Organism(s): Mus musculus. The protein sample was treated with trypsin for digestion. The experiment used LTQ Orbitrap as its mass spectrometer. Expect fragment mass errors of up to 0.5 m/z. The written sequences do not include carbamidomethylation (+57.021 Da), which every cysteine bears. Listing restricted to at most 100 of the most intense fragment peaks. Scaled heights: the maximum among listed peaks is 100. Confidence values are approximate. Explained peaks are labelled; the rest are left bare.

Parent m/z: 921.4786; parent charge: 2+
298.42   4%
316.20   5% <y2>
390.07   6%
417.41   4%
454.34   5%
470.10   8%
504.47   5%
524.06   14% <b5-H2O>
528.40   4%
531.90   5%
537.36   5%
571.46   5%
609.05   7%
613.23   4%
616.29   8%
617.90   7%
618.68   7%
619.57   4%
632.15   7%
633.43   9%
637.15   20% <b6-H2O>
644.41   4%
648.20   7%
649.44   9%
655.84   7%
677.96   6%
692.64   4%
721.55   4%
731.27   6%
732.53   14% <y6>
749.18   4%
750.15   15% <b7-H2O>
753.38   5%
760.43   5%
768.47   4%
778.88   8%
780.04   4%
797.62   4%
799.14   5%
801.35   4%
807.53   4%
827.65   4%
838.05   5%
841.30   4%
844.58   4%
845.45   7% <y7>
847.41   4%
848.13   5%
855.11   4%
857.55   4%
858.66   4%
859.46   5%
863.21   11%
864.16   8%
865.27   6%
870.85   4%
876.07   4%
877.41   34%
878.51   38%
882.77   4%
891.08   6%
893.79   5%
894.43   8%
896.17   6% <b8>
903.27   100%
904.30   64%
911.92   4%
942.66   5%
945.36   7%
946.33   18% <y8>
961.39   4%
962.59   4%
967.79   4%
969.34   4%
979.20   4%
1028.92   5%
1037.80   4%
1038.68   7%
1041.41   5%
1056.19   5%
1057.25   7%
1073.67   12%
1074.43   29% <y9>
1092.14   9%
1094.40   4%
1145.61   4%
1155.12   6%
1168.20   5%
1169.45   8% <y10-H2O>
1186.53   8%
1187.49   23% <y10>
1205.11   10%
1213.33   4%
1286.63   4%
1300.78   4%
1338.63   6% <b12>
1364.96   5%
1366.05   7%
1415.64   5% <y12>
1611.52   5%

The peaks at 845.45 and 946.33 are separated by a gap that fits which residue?
The peaks are 100.88 apart, matching threonine (T) with residue mass 101.05.

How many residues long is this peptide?
It has 16 residues.

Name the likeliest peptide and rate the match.
#1 EPAEDILQTLLDSTYK[Label:13C(6)] (firm)

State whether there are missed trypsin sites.
None were missed.

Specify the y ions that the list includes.
y2, y6, y7, y8, y9, y10 and y12.

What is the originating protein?
Lanosterol 14-alpha demethylase (Cyp51a1, Q8K0C4), residues 276 to 291.

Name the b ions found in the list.
b8 and b12.